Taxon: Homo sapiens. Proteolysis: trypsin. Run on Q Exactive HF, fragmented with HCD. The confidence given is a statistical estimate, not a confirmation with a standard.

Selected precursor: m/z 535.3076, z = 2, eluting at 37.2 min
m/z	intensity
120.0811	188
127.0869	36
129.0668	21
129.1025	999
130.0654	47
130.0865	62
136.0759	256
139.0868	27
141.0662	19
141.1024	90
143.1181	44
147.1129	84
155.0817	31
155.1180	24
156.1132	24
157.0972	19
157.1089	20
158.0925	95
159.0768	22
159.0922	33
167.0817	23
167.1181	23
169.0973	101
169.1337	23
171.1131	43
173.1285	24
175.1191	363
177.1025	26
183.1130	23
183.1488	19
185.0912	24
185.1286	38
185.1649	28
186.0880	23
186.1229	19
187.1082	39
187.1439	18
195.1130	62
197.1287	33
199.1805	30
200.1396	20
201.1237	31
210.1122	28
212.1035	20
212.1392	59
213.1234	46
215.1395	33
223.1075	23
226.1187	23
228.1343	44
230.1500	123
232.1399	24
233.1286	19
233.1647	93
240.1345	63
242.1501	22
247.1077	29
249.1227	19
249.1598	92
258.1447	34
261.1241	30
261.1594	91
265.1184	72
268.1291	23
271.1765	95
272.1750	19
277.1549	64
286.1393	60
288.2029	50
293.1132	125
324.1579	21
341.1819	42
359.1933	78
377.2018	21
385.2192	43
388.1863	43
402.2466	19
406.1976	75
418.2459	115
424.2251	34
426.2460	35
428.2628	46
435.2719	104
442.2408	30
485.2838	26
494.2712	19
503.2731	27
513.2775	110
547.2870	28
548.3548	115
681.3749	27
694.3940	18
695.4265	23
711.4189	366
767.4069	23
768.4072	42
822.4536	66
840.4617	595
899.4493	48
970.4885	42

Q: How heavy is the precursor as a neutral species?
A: Take the m/z, subtract 1.00728, multiply what remains by 2, and you get 1068.601 Da.

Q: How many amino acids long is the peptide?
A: Its length is 8 residues.

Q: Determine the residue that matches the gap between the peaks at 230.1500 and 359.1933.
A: Subtraction gives 129.0433, which matches the residue mass of glutamate (E) (129.0426).

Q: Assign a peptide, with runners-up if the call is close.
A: TKEYIFLR (99%)

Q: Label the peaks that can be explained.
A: 175.12 is y1, 288.20 is y2, 435.27 is y3, 548.35 is y4, 711.42 is y5, 840.46 is y6, 230.15 is b2, 359.19 is b3, 157.11 is y1-H2O, 158.09 is y1-NH3, 271.18 is y2-NH3, 418.25 is y3-NH3, 694.39 is y5-NH3, 822.45 is y6-H2O, 212.14 is b2-H2O, 213.12 is b2-NH3, 341.18 is b3-H2O, 233.16 is internal IF-CO, 240.13 is internal KE-H2O, 249.16 is internal YI-CO, 258.14 is internal KE, 261.16 is internal IF, 265.12 is internal EY-CO, 277.15 is internal YI, 293.11 is internal EY, 388.19 is internal EYI-H2O, 406.20 is internal EYI, 424.23 is internal YIF, 120.08 is Imm-F, 136.08 is Imm-Y

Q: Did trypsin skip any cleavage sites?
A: Yes; the enzyme missed 1, after K2.

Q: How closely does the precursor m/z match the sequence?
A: Compared with the calculated m/z (535.3057), the error amounts to +3.6 ppm.